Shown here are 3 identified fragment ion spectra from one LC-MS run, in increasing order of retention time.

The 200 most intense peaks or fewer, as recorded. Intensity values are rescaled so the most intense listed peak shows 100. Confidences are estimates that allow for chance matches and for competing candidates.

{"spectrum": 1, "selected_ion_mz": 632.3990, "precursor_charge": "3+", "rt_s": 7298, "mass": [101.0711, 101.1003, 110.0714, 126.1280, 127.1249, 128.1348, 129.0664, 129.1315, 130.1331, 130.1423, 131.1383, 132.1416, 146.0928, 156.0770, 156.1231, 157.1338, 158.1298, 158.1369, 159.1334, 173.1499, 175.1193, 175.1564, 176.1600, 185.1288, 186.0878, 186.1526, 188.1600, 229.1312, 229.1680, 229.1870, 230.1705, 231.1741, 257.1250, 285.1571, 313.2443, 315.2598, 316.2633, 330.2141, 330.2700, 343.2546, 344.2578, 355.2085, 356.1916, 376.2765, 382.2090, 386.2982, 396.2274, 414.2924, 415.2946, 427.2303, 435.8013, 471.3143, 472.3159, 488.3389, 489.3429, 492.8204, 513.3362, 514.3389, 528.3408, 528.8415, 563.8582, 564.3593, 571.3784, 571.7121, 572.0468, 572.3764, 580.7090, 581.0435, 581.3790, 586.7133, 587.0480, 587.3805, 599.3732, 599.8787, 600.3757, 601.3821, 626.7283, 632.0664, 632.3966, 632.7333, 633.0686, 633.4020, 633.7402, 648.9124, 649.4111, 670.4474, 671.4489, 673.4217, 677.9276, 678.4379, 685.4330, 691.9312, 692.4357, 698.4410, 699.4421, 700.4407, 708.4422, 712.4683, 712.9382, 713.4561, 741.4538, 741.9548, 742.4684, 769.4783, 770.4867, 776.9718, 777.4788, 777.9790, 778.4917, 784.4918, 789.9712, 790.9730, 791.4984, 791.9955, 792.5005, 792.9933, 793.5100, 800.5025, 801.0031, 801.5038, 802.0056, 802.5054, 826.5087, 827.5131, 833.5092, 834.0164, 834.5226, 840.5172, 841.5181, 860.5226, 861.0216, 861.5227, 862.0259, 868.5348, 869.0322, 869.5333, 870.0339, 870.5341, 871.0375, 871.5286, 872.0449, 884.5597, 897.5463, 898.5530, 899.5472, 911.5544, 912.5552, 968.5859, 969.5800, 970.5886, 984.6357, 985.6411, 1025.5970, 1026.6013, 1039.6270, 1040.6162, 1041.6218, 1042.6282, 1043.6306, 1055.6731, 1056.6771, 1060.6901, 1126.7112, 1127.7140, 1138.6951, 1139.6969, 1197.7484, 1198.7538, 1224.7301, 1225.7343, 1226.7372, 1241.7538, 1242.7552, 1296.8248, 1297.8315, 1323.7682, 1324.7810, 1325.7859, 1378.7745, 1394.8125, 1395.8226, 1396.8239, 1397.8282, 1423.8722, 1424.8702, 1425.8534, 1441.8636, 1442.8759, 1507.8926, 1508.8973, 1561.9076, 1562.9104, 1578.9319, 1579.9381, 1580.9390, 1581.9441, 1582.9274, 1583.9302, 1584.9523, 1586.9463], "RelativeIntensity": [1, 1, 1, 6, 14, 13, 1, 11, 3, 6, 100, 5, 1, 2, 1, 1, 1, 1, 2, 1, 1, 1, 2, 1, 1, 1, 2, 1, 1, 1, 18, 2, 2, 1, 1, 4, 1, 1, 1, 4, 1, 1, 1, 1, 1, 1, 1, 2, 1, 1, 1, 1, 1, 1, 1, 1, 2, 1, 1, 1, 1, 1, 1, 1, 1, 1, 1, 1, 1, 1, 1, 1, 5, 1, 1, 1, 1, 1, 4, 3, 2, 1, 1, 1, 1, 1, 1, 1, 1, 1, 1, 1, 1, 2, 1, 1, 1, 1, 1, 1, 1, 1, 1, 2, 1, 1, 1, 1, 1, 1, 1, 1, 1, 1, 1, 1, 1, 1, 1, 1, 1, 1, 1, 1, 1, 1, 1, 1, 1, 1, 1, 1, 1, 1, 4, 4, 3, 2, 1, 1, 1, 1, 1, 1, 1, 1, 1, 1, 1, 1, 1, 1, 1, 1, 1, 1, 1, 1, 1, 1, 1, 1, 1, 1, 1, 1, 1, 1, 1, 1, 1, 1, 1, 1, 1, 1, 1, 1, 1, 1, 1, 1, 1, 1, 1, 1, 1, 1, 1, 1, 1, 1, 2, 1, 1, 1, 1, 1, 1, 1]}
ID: (tmt)-IAGQVAAANK(tmt)K(tmt)H, 99%
Interpreted peaks:
m/z 156.0770: y1
m/z 513.3362: y2
m/z 435.8013: y3++
m/z 984.6357: y4
m/z 492.8204: y4++
m/z 1055.6731: y5
m/z 528.3408: y5++
m/z 1126.7112: y6
m/z 563.8582: y6++
m/z 1197.7484: y7
m/z 1296.8248: y8
m/z 648.9124: y8++
m/z 1424.8702: y9
m/z 712.9382: y9++
m/z 741.4538: y10++
m/z 776.9718: y11++
m/z 343.2546: b1
m/z 414.2924: b2
m/z 471.3143: b3
m/z 599.3732: b4
m/z 698.4410: b5
m/z 769.4783: b6
m/z 840.5172: b7
m/z 911.5544: b8
m/z 1025.5970: b9
m/z 691.9312: b10++
m/z 315.2598: a1
m/z 386.2982: a2
m/z 571.3784: a4
m/z 670.4474: a5
m/z 626.7283: precursor-NH3+++
m/z 632.3966: precursor+++
m/z 257.1250: internal AGQ
m/z 285.1571: internal GQV
m/z 356.1916: internal AGQV
m/z 101.0711: Imm-Q
m/z 110.0714: Imm-H
m/z 230.1705: intact tag
m/z 126.1280: tag reporter
m/z 127.1249: tag reporter
m/z 128.1348: tag reporter
m/z 129.1315: tag reporter
m/z 130.1331: tag reporter
m/z 130.1423: tag reporter
m/z 131.1383: tag reporter
m/z 132.1416: tag reporter isotope
m/z 231.1741: intact tag isotope
m/z 316.2633: a1 isotope
m/z 344.2578: b1 isotope
m/z 415.2946: b2 isotope
m/z 472.3159: b3 isotope
m/z 514.3389: y2 isotope
m/z 528.8415: y5++ isotope
m/z 564.3593: y6++ isotope
m/z 572.3764: a4 isotope
m/z 600.3757: b4 isotope
m/z 601.3821: b4 2nd isotope
m/z 632.7333: precursor+++ isotope
m/z 633.0686: precursor+++ 2nd isotope
m/z 633.4020: precursor+++ 3rd isotope
m/z 649.4111: y8++ isotope
m/z 671.4489: a5 isotope
m/z 692.4357: b10++ isotope
m/z 699.4421: b5 isotope
m/z 700.4407: b5 2nd isotope
m/z 741.9548: y10++ isotope
m/z 770.4867: b6 isotope
m/z 777.4788: y11++ isotope
m/z 777.9790: y11++ 2nd isotope
m/z 841.5181: b7 isotope
m/z 912.5552: b8 isotope
m/z 985.6411: y4 isotope
m/z 1026.6013: b9 isotope
m/z 1056.6771: y5 isotope
m/z 1127.7140: y6 isotope
m/z 1198.7538: y7 isotope
m/z 1297.8315: y8 isotope

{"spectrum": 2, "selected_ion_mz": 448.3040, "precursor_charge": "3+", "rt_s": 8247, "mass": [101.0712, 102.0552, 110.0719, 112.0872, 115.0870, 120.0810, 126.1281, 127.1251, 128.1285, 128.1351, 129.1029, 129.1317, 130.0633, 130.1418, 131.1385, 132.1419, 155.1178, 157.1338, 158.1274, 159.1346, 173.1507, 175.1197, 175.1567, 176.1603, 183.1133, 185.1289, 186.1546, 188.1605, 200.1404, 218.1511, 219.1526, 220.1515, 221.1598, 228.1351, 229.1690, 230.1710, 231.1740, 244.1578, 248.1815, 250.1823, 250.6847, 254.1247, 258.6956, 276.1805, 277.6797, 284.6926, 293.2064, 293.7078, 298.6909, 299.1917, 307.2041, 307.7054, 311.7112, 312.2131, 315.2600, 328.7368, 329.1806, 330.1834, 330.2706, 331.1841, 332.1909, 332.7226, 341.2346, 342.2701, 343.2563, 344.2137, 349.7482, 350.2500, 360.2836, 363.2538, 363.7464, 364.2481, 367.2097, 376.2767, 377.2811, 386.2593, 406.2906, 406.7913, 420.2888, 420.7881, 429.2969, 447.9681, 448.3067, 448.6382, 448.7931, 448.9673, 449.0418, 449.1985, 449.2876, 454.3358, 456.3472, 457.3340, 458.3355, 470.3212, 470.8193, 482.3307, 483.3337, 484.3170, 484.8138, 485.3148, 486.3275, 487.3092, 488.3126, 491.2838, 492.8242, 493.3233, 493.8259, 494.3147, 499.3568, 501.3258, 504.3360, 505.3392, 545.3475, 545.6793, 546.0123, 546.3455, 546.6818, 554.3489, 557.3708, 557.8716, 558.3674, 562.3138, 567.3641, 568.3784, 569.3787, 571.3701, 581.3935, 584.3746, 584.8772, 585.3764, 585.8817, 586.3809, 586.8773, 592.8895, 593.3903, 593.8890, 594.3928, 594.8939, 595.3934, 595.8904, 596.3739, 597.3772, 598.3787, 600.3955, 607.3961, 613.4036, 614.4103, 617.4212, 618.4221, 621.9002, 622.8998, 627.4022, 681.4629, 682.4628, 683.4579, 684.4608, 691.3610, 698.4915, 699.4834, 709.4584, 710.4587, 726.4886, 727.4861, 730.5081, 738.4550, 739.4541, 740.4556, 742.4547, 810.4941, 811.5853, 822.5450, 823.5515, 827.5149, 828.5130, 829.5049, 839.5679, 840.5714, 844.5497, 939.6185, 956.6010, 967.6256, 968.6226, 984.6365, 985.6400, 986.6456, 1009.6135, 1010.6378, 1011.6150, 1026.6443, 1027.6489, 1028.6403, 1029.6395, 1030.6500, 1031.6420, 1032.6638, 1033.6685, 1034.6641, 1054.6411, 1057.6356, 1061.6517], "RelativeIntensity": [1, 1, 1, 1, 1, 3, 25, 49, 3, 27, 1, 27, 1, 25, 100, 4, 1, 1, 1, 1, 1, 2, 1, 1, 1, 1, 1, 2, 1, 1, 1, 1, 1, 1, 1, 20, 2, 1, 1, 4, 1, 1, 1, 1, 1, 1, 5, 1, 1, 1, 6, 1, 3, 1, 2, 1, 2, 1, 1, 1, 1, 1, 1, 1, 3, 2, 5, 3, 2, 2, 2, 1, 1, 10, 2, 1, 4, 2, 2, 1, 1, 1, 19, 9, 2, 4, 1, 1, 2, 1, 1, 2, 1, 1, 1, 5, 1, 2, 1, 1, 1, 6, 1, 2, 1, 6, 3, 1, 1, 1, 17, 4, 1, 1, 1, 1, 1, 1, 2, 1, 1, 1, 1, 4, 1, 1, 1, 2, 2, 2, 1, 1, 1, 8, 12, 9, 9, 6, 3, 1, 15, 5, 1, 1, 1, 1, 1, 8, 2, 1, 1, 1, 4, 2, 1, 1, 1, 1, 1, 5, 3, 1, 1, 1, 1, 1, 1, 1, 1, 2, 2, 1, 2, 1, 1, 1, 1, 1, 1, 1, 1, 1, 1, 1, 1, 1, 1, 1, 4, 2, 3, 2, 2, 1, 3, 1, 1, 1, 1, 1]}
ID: (tmt)-IRNIIQK(tmt), 99%
Interpreted peaks:
m/z 376.2767: y1
m/z 504.3360: y2
m/z 617.4212: y3
m/z 730.5081: y4
m/z 844.5497: y5
m/z 343.2563: b1
m/z 499.3568: b2
m/z 250.1823: b2++
m/z 613.4036: b3
m/z 307.2041: b3++
m/z 726.4886: b4
m/z 363.7464: b4++
m/z 839.5679: b5
m/z 420.2888: b5++
m/z 967.6256: b6
m/z 484.3170: b6++
m/z 486.3275: y2-H2O
m/z 487.3092: y2-NH3
m/z 244.1578: y2-NH3++
m/z 600.3955: y3-NH3
m/z 827.5149: y5-NH3
m/z 482.3307: b2-NH3
m/z 596.3739: b3-NH3
m/z 298.6909: b3-NH3++
m/z 709.4584: b4-NH3
m/z 822.5450: b5-NH3
m/z 315.2600: a1
m/z 698.4915: a4
m/z 448.3067: precursor+++
m/z 101.0712: Imm-Q
m/z 112.0872: Imm-R-NH3
m/z 230.1710: intact tag
m/z 126.1281: tag reporter
m/z 127.1251: tag reporter
m/z 128.1285: tag reporter
m/z 128.1351: tag reporter
m/z 129.1317: tag reporter
m/z 130.1418: tag reporter
m/z 131.1385: tag reporter
m/z 132.1419: tag reporter isotope
m/z 231.1740: intact tag isotope
m/z 250.6847: b2++ isotope
m/z 299.1917: b3-NH3++ isotope
m/z 307.7054: b3++ isotope
m/z 364.2481: b4++ isotope
m/z 377.2811: y1 isotope
m/z 420.7881: b5++ isotope
m/z 448.6382: precursor+++ isotope
m/z 483.3337: b2-NH3 isotope
m/z 488.3126: y2-NH3 isotope
m/z 505.3392: y2 isotope
m/z 597.3772: b3-NH3 isotope
m/z 598.3787: b3-NH3 2nd isotope
m/z 614.4103: b3 isotope
m/z 618.4221: y3 isotope
m/z 710.4587: b4-NH3 isotope
m/z 727.4861: b4 isotope
m/z 823.5515: b5-NH3 isotope
m/z 828.5130: y5-NH3 isotope
m/z 840.5714: b5 isotope
m/z 968.6226: b6 isotope

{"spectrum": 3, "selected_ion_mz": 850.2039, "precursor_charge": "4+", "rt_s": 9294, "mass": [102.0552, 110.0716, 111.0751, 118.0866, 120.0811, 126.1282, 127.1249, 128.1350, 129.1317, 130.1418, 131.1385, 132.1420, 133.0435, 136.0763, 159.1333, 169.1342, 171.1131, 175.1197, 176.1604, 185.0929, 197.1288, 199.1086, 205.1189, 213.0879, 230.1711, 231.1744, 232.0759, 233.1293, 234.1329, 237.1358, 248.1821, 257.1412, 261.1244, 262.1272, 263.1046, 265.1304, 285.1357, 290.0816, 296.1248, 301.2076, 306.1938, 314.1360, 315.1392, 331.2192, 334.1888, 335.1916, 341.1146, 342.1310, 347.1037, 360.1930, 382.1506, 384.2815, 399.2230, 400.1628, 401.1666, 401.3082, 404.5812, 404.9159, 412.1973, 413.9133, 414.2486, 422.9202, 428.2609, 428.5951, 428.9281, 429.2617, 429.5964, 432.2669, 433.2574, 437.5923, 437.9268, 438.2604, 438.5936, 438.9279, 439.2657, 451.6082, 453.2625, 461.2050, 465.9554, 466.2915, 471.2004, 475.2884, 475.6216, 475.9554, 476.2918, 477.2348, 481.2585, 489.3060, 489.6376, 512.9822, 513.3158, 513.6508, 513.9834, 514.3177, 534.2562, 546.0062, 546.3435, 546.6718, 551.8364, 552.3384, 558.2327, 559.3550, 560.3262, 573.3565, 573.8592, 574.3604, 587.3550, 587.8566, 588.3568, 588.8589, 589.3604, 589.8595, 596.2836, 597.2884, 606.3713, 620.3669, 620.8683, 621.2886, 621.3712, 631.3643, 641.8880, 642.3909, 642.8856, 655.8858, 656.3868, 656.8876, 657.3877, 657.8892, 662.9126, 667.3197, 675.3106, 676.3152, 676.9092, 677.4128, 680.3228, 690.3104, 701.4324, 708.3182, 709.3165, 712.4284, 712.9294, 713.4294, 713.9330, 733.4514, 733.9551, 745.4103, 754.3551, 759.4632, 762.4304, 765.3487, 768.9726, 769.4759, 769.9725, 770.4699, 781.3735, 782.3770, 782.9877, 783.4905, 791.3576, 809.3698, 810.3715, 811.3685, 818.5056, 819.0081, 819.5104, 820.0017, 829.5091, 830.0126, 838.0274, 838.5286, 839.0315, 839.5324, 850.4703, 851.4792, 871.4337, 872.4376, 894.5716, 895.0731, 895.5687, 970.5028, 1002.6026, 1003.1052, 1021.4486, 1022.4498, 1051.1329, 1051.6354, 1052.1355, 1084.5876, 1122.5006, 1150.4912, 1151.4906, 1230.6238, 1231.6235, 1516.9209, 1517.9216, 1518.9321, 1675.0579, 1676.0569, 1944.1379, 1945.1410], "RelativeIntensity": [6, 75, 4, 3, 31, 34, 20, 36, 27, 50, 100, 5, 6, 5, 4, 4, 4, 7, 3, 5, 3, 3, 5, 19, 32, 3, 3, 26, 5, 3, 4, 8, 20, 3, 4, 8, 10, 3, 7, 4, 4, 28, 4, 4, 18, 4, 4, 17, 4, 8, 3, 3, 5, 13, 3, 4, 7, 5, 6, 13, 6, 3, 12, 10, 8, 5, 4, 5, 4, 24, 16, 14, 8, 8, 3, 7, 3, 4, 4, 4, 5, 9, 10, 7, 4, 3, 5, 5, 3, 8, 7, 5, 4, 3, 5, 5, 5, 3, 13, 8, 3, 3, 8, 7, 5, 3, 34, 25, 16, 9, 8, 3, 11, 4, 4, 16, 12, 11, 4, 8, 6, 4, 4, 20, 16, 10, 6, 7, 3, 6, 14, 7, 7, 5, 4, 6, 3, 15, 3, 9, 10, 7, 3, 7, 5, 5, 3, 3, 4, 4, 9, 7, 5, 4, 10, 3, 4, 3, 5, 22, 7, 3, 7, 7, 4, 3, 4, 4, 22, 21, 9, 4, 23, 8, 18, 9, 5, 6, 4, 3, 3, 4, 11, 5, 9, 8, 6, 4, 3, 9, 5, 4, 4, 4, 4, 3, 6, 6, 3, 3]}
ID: (tmt)-SC(cam)GSSTPDEFPTDIPGTK(tmt)GNFK(tmt)LVR, 90%
Interpreted peaks:
m/z 175.1197: y1
m/z 1675.0579: y11
m/z 838.0274: y11++
m/z 894.5716: y12++
m/z 1002.6026: y14++
m/z 1051.1329: y15++
m/z 477.2348: b2
m/z 534.2562: b3
m/z 621.2886: b4
m/z 708.3182: b5
m/z 809.3698: b6
m/z 1021.4486: b8
m/z 1150.4912: b9
m/z 829.5091: y11-NH3++
m/z 690.3104: b5-H2O
m/z 791.3576: b6-H2O
m/z 680.3228: a5
m/z 781.3735: a6
m/z 1122.5006: a9
m/z 102.0552: Imm-E
m/z 120.0811: Imm-F
m/z 133.0435: Imm-C(cam)
m/z 230.1711: intact tag
m/z 126.1282: tag reporter
m/z 127.1249: tag reporter
m/z 128.1350: tag reporter
m/z 129.1317: tag reporter
m/z 130.1418: tag reporter
m/z 131.1385: tag reporter
m/z 132.1420: tag reporter isotope
m/z 231.1744: intact tag isotope
m/z 709.3165: b5 isotope
m/z 782.3770: a6 isotope
m/z 810.3715: b6 isotope
m/z 811.3685: b6 2nd isotope
m/z 830.0126: y11-NH3++ isotope
m/z 838.5286: y11++ isotope
m/z 839.0315: y11++ 2nd isotope
m/z 839.5324: y11++ 3rd isotope
m/z 895.0731: y12++ isotope
m/z 895.5687: y12++ 2nd isotope
m/z 1003.1052: y14++ isotope
m/z 1022.4498: b8 isotope
m/z 1051.6354: y15++ isotope
m/z 1052.1355: y15++ 2nd isotope
m/z 1151.4906: b9 isotope
m/z 1676.0569: y11 isotope

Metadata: Organism of origin: Mus musculus. The study asks how a stem-loop in the 5' UTR of mouse Hoxa9 mRNA recruits ribosomes through rRNA expansion segment ES9S. RNA-protein complexes were pulled down with 4xS1m-aptamer fusion RNAs (Hoxa9 elements P3 and P4 in C3H/10T1/2 cell lysate; Hoxa9 IRES180 and an unrelated viral IRES in E11.5 embryo lysate) against an aptamer-only control, and quantified by TMT 6plex. 4xS1m aptamer RNA affinity pulldown from cryomilled lysates, RNase A elution, reduction/alkylation, trypsin digestion, C18 desalting, TMT 6plex labelling; nano-UPLC C18 180 min gradient, Orbitrap Elite data-dependent top-15 HCD. Conditions of this sample: strain: C3H/10T1/2; material: cell lysate; extract: 4xS1m aptamer RNA pulldown, RNase A eluate. Enzyme used for proteolysis: trypsin. Spectra were acquired by HCD fragmentation; the instrument was LTQ Orbitrap Elite.